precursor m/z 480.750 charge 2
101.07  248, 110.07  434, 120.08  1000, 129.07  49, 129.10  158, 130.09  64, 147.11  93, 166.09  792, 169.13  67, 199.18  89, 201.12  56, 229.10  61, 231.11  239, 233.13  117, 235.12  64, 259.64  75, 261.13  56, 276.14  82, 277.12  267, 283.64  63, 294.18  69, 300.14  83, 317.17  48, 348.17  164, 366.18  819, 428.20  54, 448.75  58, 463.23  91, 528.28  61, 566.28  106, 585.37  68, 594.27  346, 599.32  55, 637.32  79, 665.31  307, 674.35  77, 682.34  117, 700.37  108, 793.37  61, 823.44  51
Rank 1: M[Oxidation]LTASFFK
How sure: 99%
Competing matches: none close
Formula: C45H69N9O12S
Theoretical neutral mass: 959.4786 Da
Matched intensity: 27%
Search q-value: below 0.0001
Organism: Saccharomyces cerevisiae
Residues whose order the peaks leave open: M1-L2, S5-F6
Assignments:
147.11 → y1
294.18 → y2
528.28 → y4
599.32 → y5
700.37 → y6
261.13 → b2
129.10 → y1-H2O
130.09 → y1-NH3
233.13 → a2
448.75 → precursor-CH4SO++
120.08 → F immonium

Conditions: Sample origin: Saccharomyces cerevisiae. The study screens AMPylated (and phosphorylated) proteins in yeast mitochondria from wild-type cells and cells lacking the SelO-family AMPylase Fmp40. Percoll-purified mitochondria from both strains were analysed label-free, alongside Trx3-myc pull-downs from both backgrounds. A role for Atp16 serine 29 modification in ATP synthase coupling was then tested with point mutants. Conditions of this sample: material: mitochondria; genotype: wild type; method: Orbitrap Exploris 480, DDA positive mode. Proteolysis: trypsin. The technique used to fragment the peptides was HCD.